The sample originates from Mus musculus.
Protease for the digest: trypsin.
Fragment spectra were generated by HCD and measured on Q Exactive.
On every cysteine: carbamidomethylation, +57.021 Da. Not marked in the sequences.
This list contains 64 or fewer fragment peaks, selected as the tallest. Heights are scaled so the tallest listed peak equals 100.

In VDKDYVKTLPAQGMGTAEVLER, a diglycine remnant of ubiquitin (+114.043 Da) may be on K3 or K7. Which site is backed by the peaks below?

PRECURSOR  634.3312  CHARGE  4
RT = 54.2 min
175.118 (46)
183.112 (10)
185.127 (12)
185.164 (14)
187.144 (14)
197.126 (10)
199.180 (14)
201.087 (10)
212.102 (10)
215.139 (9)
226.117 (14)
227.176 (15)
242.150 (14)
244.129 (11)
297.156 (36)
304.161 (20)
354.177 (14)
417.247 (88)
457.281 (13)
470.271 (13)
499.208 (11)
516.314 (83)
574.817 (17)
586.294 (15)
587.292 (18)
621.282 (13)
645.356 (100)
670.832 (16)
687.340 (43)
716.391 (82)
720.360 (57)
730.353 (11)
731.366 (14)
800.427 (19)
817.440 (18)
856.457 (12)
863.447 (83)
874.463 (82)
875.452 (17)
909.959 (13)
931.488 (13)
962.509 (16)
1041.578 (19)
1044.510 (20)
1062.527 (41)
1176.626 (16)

It is on K7, making the peptide VDKDYVK(+114.04)TLPAQGMGTAEVLER. b5 at 621.282, b6 at 720.360 and y19^3+ at 731.366: consistent with K7, not with K3.

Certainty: 0.95
Assigned peaks: 175.12 (y1) | 187.14 (int(TL-28)) | 201.09 (int(AE)) | 215.14 (int(TL)) | 244.13 (int(DK)) | 297.16 (int(PAQ)) | 304.16 (y2) | 354.18 (int(PAQG)) | 417.25 (y3) | 516.31 (y4) | 587.29 (y11-17^2+) | 621.28 (b5) | 645.36 (y5) | 670.83 (y13-18^2+) | 716.39 (y6) | 720.36 (b6) | 731.37 (y19^3+) | 800.43 (y7-17) | 817.44 (y7) | 856.46 (y8-18) | 874.46 (y8) | 909.96 (b16^2+) | 962.51 (b7) | 1044.51 (y10-18) | 1062.53 (y10) | 1176.63 (b9)